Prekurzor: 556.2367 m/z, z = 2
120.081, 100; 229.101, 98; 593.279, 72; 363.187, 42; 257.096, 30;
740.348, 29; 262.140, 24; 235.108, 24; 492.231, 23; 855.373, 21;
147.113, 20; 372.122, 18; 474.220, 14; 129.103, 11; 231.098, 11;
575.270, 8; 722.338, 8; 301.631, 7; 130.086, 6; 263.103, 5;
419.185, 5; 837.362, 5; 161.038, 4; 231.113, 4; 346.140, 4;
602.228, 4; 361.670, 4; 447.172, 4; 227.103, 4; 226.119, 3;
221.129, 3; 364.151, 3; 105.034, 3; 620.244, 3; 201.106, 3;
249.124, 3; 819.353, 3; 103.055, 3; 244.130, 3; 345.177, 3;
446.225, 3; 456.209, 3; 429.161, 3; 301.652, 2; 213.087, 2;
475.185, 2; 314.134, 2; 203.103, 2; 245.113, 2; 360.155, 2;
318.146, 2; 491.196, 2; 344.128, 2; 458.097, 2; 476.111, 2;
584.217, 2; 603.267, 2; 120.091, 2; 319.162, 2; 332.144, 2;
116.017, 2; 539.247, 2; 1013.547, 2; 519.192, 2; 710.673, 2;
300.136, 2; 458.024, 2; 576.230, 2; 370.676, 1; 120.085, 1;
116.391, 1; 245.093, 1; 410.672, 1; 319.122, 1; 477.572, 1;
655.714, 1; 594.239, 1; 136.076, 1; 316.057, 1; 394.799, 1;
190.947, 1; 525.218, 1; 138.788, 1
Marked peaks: 120.081 (imm(F)), 229.101 (a2), 593.279 (y5), 363.187 (y3), 257.096 (b2), 740.348 (y6), 262.140 (y2), 235.108 (internal DF-CO), 492.231 (y4), 855.373 (y7), 147.113 (y1), 372.122 (b3), 474.220 (y4-H2O), 129.103 (y1-H2O), 231.098 (internal TE), 575.270 (y5-H2O), 722.338 (y6-H2O), 130.086 (y1-NH3), 263.103 (internal DF), 419.185 (y7-H2O²⁺), 837.362 (y7-H2O), 231.113 (internal FT-H2O), 346.140 (internal DFT-H2O), 602.228 (b5-H2O), 361.670 (y6-H2O²⁺), 447.172 (internal TETD), 221.129 (internal FT-CO), 364.151 (internal DFT), 620.244 (b5), 249.124 (internal FT), 244.130 (y2-H2O), 345.177 (y3-H2O), 213.087 (internal TE-H2O), 314.134 (internal TET-H2O), 203.103 (internal TE-CO), 245.113 (y2-NH3), 491.196 (a4), 344.128 (a3), 332.144 (internal TET), 116.017 (a1), 519.192 (b4), 370.676 (y6²⁺)
Possible sequences:
- C[Pyro-carbamidomethyl]LDFTETDK - favoured, 75%
Observed mass: 1110.459 Da

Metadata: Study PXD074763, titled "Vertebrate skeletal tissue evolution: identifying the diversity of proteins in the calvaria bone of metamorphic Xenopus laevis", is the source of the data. The material is from Xenopus laevis. Proteolysis: trypsin. Data were collected with HCD fragmentation on Q Exactive HF-X.